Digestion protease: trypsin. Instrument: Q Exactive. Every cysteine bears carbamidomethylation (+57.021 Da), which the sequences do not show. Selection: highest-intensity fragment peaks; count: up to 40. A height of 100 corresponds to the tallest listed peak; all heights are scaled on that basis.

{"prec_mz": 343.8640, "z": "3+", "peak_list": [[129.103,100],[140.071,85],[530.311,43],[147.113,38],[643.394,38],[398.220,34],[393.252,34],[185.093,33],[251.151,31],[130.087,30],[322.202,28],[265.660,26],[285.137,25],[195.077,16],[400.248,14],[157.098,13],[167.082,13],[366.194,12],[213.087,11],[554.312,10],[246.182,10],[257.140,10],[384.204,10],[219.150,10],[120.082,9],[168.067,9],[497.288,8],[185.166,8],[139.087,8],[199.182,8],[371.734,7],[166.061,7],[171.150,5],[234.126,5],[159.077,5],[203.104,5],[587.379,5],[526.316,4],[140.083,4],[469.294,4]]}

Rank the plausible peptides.
ETGVLHFVK - firm, 99%

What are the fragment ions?
F immonium at 120.08, y1-H2O at 129.10, y1-NH3 at 130.09, y1 at 147.11, a2 at 203.10, b2-H2O at 213.09, y2 at 246.18, y4^2+ at 265.66, y5^2+ at 322.20, y6^2+ at 371.73, int(HFV) at 384.20, y3 at 393.25, int(LHF) at 398.22, y7^2+ at 400.25, int(VLHF) at 497.29, y4 at 530.31, y5 at 643.39